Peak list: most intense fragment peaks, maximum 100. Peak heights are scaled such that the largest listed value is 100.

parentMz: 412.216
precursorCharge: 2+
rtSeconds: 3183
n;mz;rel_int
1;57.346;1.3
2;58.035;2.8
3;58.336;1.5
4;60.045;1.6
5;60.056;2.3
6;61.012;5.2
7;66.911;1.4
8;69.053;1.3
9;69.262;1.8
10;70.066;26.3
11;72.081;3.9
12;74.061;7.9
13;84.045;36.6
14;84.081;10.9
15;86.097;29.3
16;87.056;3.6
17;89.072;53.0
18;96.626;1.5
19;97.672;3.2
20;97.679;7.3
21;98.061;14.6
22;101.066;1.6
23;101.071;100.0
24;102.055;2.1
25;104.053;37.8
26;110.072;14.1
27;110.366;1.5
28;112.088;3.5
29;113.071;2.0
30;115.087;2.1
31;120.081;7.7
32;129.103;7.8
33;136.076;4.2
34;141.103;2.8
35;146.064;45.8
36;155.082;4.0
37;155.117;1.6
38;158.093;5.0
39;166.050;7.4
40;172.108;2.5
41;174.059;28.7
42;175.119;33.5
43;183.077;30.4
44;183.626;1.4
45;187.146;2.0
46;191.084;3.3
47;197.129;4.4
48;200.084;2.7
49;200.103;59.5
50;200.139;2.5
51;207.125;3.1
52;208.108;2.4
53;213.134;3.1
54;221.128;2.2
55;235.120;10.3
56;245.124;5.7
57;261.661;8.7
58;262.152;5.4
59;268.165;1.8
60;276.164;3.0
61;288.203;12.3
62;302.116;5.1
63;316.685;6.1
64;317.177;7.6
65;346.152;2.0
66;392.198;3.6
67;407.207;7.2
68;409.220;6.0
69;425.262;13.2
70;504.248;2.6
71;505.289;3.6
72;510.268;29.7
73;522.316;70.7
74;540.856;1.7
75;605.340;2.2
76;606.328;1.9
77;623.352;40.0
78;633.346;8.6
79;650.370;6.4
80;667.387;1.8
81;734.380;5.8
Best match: (+42.01)-MAGLPHR [tentative]; (+42.01)-MAGPLHR [doubtful]
These differ by one swap of neighbours.
What each peak is under the best match: [(175.119, "y1"), (522.316, "y4"), (261.661, "y4 2+"), (650.370, "y6"), (174.059, "b1"), (302.116, "b3"), (158.093, "y1-NH3"), (505.289, "y4-NH3"), (633.346, "y6-NH3"), (317.177, "y6-NH3 2+"), (146.064, "a1"), (268.165, "int. GLP"), (70.066, "immonium P"), (86.097, "immonium L/I"), (104.053, "immonium M"), (110.072, "immonium H"), (112.088, "immonium R-NH3")]

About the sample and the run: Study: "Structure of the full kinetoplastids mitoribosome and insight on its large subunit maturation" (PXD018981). The study covers Leishmania tarentolae and Trypanosoma cruzi cruzi. Digestion was done with trypsin. MS2 spectra: HCD, acquired on Q Exactive.